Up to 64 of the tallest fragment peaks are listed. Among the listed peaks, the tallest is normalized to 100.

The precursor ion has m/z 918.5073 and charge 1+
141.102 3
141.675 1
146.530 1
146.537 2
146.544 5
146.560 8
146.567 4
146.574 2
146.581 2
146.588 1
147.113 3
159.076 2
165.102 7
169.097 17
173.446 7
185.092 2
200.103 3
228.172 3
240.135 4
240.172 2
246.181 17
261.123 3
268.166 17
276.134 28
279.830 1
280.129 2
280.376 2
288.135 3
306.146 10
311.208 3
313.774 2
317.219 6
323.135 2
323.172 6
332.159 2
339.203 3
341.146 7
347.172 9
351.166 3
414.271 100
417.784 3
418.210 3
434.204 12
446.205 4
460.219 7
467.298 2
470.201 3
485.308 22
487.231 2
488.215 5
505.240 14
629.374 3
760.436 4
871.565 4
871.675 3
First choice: SAFQAPAVK
Confidence: confident, 99%
Runners-up: n/a
Calculated mass: 917.4971 Da; Mass error: +3.2 ppm; Matched intensity: 73%; Bonds covered: 7 of 8; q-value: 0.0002; Source protein: Translocating chain-associated membrane protein 1 (TRAM1, Q15629); Stretches of unproven order: S1-A2
Peaks accounted for: y_1+ = 147.113, y_2+ = 246.181, y_3+ = 317.219, y_4+ = 414.271, y_5+ = 485.308, y_7+ = 760.436, b_2+ = 159.076, b_3+ = 306.146, b_4+ = 434.204, b_5+ = 505.240, y_2-H2O+ = 228.172, b_5-H2O+ = 487.231, b_5-NH3+ = 488.215, int(AP-CO) = 141.102, int(AP) = 169.097, int(QA) = 200.103, int(APA) = 240.135, int(PAV) = 268.166, int(FQ) = 276.134, int(APAV) = 339.203, int(AFQ) = 347.172, int(AFQA) = 418.210

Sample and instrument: Sample species: Homo sapiens. The peptides went into the measurement without being digested by a protease. Measurements were performed with Orbitrap Fusion as the instrument.